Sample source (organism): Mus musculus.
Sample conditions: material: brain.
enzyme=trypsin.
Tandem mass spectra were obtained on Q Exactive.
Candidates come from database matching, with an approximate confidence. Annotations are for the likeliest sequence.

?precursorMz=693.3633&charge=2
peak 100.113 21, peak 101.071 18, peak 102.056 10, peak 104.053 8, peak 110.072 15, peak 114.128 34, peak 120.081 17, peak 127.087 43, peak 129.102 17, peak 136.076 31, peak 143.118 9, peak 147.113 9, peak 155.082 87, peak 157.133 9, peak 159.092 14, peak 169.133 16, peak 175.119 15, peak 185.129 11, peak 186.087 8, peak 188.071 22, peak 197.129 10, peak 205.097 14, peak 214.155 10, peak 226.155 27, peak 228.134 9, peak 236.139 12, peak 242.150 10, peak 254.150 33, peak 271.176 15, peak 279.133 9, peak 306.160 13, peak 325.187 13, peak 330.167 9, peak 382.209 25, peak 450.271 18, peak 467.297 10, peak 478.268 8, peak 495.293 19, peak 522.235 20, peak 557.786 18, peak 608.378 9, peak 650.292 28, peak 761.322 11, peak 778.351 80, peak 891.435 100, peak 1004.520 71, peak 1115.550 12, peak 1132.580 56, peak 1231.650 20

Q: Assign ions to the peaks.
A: y1 (175.12) | y2 (306.16) | y4 (522.24) | y5 (650.29) | y6 (778.35) | y7 (891.44) | y8 (1004.52) | y9 (1132.58) | y10 (1231.65) | b2 (155.08) | b3 (254.15) | b4 (382.21) | b5 (495.29) | b6 (608.38) | y6-NH3 (761.32) | y9-NH3 (1115.55) | y9-H2O^2 (557.79) | b3-H2O (236.14) | b5-NH3 (478.27) | a2 (127.09) | a3 (226.16) | a5 (467.30) | PV-CO internal (169.13) | PV internal (197.13) | QL-CO internal (214.16) | VQ internal (228.13) | QL internal (242.15) | PVQ internal (325.19) | Imm-Q (101.07) | Imm-E (102.06) | Imm-M (104.05)

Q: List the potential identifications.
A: GPVQLIQQSEMR (very high)

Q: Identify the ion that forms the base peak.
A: The ion y7 accounts for m/z 891.435: the last 7 residues (IQQSEMR), charge 1+.

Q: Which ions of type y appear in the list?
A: y1, y2, y4, y5, y6, y7, y8, y9 and y10.